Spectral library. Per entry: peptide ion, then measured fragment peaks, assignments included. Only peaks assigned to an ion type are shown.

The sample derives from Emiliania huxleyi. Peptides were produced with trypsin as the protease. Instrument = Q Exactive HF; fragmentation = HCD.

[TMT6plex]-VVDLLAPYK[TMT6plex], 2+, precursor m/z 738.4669
136.076 48 [immonium Y];
141.102 11 [int(AP-CO)];
169.097 13 [int(AP)];
201.124 19 [int(DL-CO)];
229.119 12 [int(DL)];
230.170 1000 [tag ion];
301.244 322 [a(1)];
328.187 13 [int(VDL)];
329.239 576 [b(1)];
376.276 281 [y(1)];
400.312 20 [a(2)];
428.307 81 [b(2)];
539.340 42 [y(2)];
543.334 443 [b(3)];
628.424 24 [a(4)];
636.392 272 [y(3)];
656.418 148 [b(4)];
707.430 73 [y(4)];
741.507 17 [a(5)];
769.503 81 [b(5)];
820.514 17 [y(5)];
840.539 46 [b(6)];
933.597 21 [y(6)]
Match probability: 99%

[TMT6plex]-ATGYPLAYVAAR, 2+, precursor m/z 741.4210
112.087 28 [immonium R-NH3];
136.076 341 [immonium Y];
158.093 119 [y(1)-NH3];
171.113 28 [int(VA)];
175.119 291 [y(1)];
183.149 82 [int(PL-CO)];
211.144 80 [int(PL)];
229.130 36 [y(2)-NH3];
230.170 1000 [tag ion];
273.212 195 [a(1)];
282.181 106 [int(PLA)];
301.208 238 [b(1)];
317.193 35 [y(3)];
374.260 50 [a(2)];
402.255 89 [b(2)];
416.262 26 [y(4)];
445.247 43 [int(YPLA)];
459.277 178 [b(3)];
594.346 116 [a(4)];
622.340 288 [b(4)];
650.362 34 [y(6)];
832.478 56 [b(6)];
860.499 107 [y(8)];
903.513 116 [b(7)];
1066.576 28 [b(8)];
1080.581 30 [y(10)];
1181.632 31 [y(11)]
Match probability: 99%

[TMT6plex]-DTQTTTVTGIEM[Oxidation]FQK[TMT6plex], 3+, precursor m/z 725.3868
120.081 193 [immonium F];
143.118 111 [int(GI-CO)];
159.077 53 [int(TG)];
171.113 58 [int(GI)];
173.129 103 [int(TV-CO)];
183.113 47 [int(TV-H2O)];
201.124 73 [int(TV)];
230.170 950 [tag ion];
259.075 173 [int(EM[Oxidation]-H2O)];
277.085 76 [int(EM[Oxidation])];
345.197 147 [b(1)];
376.276 1000 [y(1)];
446.245 122 [b(2)];
486.324 74 [y(2)-H2O];
487.308 243 [y(2)-NH3];
504.335 444 [y(2)];
512.269 59 [y(6)-NH3++];
574.304 318 [b(3)];
651.403 384 [y(3)];
657.341 82 [b(4)-H2O];
675.351 172 [b(4)];
734.440 148 [y(4)-CH4SO];
758.388 111 [b(5)-H2O];
776.399 98 [b(5)];
859.436 207 [b(6)-H2O];
863.483 87 [y(5)-CH4SO];
877.447 120 [b(6)];
958.503 59 [b(7)-H2O]
Match probability: 99%